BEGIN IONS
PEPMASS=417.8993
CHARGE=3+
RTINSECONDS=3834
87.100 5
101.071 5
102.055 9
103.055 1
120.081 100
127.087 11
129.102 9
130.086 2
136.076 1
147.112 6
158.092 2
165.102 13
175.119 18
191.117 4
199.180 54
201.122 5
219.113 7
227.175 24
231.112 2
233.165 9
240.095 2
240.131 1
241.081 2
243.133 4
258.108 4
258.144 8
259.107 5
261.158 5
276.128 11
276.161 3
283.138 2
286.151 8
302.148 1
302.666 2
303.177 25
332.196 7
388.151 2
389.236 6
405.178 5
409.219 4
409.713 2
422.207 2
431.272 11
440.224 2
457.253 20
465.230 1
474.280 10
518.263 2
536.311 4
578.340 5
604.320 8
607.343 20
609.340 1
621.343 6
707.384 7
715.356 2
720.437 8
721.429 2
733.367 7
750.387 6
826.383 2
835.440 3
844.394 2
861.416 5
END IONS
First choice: ILFQEFK(carb)QR [90%]
Chemical formula: C58H90N16O15
Calculated monoisotopic mass: 1250.6772 Da
Mass error: -0.9 ppm
Backbone bonds with an ion: 6 of 8
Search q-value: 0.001
Protein: Myosin motor domain-containing protein (DPMN_026642, A0A9D4RDQ0)
Location: 612-620
Labelled peaks: immonium Q 101.071, immonium E 102.055, immonium F 120.081, y1-NH3 158.092, y1 175.119, a2 199.180, b2 227.175, internal-LF-CO 233.165, internal-QE-H2O 240.095, internal-QE 258.108, internal-LF 261.158, y2-NH3 286.151, y4-NH3(2+) 302.666, y2 303.177, internal-FQE 405.178, y3-NH3 457.253, y3 474.280, internal-LFQE 518.263, y4-NH3 604.320, y4 621.343, y5-NH3 733.367, y5 750.387, y6-NH3 861.416

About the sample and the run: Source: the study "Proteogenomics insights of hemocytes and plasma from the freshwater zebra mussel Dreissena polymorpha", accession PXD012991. The sample comes from Dreissena polymorpha. Proteogenomic study of zebra mussel hemolymph combining RNA-seq-derived protein databases with shotgun proteomics to discover immune proteins in hemocytes and plasma. Four hemolymph-derived protein samples were analysed. Proteolysis: trypsin. MS instrument: Q Exactive.